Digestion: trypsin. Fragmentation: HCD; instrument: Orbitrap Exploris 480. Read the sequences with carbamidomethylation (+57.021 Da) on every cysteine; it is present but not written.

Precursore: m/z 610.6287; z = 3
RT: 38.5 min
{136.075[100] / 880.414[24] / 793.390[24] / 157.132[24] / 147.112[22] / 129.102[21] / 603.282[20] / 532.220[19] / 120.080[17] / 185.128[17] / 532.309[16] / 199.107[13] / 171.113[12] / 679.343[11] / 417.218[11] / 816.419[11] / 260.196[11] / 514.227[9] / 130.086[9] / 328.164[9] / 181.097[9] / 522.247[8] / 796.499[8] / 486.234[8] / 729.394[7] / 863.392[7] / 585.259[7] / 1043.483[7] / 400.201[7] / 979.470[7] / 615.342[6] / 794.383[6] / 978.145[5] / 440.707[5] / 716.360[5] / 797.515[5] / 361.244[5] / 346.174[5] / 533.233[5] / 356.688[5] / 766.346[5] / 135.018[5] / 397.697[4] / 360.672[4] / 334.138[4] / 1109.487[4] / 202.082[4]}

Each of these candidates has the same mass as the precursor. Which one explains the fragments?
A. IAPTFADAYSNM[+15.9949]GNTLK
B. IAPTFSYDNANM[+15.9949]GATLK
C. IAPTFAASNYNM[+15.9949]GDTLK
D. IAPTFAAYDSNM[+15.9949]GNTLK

A. The b and y ion matches total 12 for A, 4 for B, 6 for C and 9 for D.

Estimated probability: 99%
Matched peaks: F immonium at 120.080; y1-H2O at 129.102; y1-NH3 at 130.086; Y immonium at 136.075; y1 at 147.112; a2 at 157.132; PT-CO internal at 171.113; PT-H2O internal at 181.097; b2 at 185.128; PT internal at 199.107; SN internal at 202.082; y2 at 260.196; PTF-H2O internal at 328.164; FAD internal at 334.138; PTF internal at 346.174; y3 at 361.244; y8^2+ at 440.707; y9^2+ at 522.247; y5 at 532.309; y6-CH4SO at 615.342; y6 at 679.343; b7 at 716.360; y14-NH3^2+ at 766.346; y7 at 793.390; y8-CH4SO at 816.419; y8-NH3 at 863.392; y8 at 880.414; y9 at 1043.483